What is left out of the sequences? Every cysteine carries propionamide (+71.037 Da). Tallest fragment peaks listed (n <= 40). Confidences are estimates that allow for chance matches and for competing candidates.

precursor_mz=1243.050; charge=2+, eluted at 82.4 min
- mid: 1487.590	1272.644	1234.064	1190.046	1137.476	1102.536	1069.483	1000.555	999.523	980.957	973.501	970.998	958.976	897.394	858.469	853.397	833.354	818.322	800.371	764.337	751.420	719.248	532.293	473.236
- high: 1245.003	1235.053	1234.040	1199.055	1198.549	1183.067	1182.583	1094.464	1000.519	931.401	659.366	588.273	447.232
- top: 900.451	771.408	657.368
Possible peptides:
1) VLMEDDDLYSCMVENPISQGR - secure
Mods: only the fixed ones
Elemental formula: C103H165N27O38S3
Calculated monoisotopic mass: 2484.0971 Da
Matched intensity: 49%
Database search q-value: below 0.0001
Organism: Homo sapiens
What each peak is:
447.232 y4
473.236 b4
588.273 b5
657.368 y6
771.408 y7
818.322 b7
900.451 y8
931.401 b8
999.523 y9
1094.464 b9
1234.040 p-H2O++

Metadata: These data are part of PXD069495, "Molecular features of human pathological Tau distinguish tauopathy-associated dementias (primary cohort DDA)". Sample: Homo sapiens. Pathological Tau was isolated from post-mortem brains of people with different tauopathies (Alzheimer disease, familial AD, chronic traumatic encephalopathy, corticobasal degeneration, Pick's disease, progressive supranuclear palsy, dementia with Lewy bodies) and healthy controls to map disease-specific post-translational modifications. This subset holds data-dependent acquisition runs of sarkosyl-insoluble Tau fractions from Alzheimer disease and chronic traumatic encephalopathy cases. Sample conditions: material: cerebral cortex; clinical group: chronic traumatic encephalopathy; extract: sarkosyl-insoluble fraction. Cleavage enzyme: trypsin. MS/MS acquired on timsTOF Pro.